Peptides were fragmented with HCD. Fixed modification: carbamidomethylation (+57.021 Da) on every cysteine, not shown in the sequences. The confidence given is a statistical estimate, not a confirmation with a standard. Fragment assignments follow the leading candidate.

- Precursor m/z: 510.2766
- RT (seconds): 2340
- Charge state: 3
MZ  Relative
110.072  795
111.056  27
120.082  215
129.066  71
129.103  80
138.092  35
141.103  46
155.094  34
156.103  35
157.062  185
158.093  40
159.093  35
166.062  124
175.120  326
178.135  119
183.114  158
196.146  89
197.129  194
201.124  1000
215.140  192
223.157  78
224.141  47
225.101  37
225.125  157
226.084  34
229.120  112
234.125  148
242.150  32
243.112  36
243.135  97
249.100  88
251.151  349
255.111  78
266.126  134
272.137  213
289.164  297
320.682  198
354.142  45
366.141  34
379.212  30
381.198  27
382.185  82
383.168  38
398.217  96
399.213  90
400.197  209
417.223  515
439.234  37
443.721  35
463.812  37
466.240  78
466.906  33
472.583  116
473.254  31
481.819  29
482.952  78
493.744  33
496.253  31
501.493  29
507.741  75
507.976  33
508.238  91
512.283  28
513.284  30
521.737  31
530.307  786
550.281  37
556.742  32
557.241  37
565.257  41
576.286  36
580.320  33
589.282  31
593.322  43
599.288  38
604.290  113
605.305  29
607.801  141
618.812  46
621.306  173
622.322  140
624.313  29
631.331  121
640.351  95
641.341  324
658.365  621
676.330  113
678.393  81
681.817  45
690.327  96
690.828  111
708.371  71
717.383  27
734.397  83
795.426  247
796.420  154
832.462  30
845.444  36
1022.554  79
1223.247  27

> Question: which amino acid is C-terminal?
Arginine (R)

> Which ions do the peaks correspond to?
y1 +R = 175.12; y2 +N = 289.16; y3 +Q = 417.22; y4 +L = 530.31; y5 +Q = 658.37; y6 +H = 795.43; y6++ = 398.22; y8 +NI = 1022.55; y11++ +HQQ = 708.37; y11+++ = 472.58; b2 +LH = 251.15; b3 +Q = 379.21; b6 +QNI = 734.40; y1-NH3 = 158.09; y2-NH3 = 272.14; y3-H2O = 399.21; y3-NH3 = 400.20; y4-NH3 = 513.28; y5-NH3 = 641.34; y10-NH3++ = 631.33; b5-NH3 = 604.29; a2 = 223.16; int. QL = 242.15; int. QN = 243.11; int. HQ = 266.13; immonium H = 110.07

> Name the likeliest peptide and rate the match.
LHQQNIHQLQNR (confidence 99%)